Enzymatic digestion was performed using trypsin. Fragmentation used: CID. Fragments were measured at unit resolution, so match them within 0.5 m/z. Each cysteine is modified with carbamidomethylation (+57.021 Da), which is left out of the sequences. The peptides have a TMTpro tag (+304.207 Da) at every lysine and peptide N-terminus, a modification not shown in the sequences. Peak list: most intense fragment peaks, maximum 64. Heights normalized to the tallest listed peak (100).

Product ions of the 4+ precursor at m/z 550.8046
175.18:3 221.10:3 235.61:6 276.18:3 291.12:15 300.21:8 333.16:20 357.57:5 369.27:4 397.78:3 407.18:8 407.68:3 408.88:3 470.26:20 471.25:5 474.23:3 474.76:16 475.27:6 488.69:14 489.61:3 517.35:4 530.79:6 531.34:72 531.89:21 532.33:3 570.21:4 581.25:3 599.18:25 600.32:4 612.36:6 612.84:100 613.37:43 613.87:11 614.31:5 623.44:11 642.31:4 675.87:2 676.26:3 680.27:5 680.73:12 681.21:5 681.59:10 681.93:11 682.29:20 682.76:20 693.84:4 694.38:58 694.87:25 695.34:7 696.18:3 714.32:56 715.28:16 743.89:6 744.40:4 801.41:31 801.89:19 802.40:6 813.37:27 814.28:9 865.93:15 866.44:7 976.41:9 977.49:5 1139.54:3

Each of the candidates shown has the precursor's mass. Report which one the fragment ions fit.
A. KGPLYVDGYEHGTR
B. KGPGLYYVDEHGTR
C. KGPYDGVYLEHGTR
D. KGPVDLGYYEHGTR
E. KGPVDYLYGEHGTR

Answer: B, KGPGLYYVDEHGTR. Matches among the b and y ions: 16 for A, 27 for B, 16 for C, 15 for D and 15 for E.

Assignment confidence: secure
Matched peaks: 175.18 (y1), 235.61 (y4^2), 276.18 (y2), 300.21 (y5^2), 333.16 (y3), 369.27 (b1^2), 397.78 (b2^2), 407.18 (y7^2), 470.26 (y4), 471.25 (y4 isotope), 474.76 (b4^2), 488.69 (y8^2 or y13^3), 531.34 (b5^2), 570.21 (y9^2), 581.25 (y5-H2O), 599.18 (y5), 600.32 (y5 isotope), 612.84 (b6^2), 623.44 (b11^3), 694.38 (b7^2), 714.32 (y6), 715.28 (y6 isotope), 743.89 (b8^2), 801.41 (b9^2), 813.37 (y7), 814.28 (y7 isotope), 865.93 (b10^2), 976.41 (y8), 977.49 (y8 isotope), 1139.54 (y9)